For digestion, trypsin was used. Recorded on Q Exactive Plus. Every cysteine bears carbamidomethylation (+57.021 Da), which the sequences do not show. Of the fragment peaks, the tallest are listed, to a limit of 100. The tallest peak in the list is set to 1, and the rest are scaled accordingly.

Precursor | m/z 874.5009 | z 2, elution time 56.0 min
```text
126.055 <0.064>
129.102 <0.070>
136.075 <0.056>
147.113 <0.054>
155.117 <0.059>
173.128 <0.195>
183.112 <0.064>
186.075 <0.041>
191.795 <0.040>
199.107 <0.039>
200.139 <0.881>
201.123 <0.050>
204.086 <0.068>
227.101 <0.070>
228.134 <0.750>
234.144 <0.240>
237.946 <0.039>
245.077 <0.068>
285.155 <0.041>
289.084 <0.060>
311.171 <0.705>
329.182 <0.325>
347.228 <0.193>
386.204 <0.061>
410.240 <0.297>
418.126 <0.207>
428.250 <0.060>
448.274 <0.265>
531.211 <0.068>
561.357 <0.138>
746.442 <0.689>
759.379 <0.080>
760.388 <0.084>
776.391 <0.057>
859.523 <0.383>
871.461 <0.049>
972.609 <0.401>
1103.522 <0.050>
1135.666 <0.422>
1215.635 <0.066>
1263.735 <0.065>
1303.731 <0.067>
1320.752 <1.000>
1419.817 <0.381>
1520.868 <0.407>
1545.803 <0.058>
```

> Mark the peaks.
147.113 y1 +K, 234.144 y2 +S, 347.228 y3 +L, 448.274 y4 +T, 561.357 y5 +L, 746.442 y7 +GQ, 859.523 y8 +L, 972.609 y9 +L, 1135.666 y10 +Y, 1263.735 y11 +Q, 1320.752 y12 +G, 1419.817 y13 +V, 1520.868 y14 +T, 228.134 b2 +NI, 329.182 b3 +T, 428.250 b4 +V, 776.391 b7 +GQY, 129.102 y1-H2O, 1303.731 y12-NH3, 311.171 b3-H2O, 410.240 b4-H2O, 871.461 b8-H2O, 200.139 a2, 173.128 int. TV-CO, 183.112 int. TV-H2O, 201.123 int. TV, 285.155 int. VGQ, 386.204 int. TVGQ, 136.075 immonium Y

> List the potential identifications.
1. NITVGQYLLGQLTLSK (prob. 99%)

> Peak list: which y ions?
y1, y2, y3, y4, y5, y7, y8, y9, y10, y11, y12, y13 and y14.